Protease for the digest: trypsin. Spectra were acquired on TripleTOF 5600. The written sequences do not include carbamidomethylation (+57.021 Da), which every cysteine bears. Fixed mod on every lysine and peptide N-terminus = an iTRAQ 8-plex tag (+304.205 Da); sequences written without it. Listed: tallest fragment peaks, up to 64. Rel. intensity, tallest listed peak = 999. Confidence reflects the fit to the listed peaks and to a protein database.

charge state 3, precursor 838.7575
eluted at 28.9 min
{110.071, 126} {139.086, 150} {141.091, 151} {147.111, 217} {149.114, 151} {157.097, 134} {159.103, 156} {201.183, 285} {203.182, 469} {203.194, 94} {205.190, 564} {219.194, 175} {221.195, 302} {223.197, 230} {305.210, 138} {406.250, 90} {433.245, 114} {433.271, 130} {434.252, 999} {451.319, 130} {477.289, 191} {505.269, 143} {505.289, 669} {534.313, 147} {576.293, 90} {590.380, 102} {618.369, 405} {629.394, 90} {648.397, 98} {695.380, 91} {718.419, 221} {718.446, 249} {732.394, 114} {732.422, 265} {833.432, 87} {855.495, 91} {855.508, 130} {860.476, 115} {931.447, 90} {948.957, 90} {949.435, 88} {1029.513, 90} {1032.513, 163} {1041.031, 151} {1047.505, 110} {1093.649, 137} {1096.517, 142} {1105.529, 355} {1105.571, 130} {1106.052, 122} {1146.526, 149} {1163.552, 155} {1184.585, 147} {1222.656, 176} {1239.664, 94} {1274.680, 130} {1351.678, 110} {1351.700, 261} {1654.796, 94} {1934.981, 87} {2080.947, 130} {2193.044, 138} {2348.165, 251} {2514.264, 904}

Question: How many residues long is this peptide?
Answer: 16 amino acid residues.

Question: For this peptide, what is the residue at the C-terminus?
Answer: Lysine, symbol K.

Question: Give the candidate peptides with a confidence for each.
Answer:
- EAINQGMDEELERDEK (near certain)

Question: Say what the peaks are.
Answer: 451.319 = y1 | 695.380 = y3 | 1222.656 = y7 | 1351.700 = y8 | 1654.796 = y11 | 948.957 = y13^2 | 434.252 = b1 | 505.289 = b2 | 618.369 = b3 | 732.422 = b4 | 860.476 = b5 | 1163.552 = b8 | 1032.513 = y15-NH3^2 | 1146.526 = b8-NH3 | 477.289 = a2 | 590.380 = a3 | 2514.264 = precursor | 305.210 = whole tag

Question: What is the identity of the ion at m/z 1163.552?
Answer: m/z 1163.552 is identified as b8, representing the first 8 residues (EAINQGMD), charge 1+.

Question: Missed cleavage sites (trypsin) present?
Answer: 1, located after R13.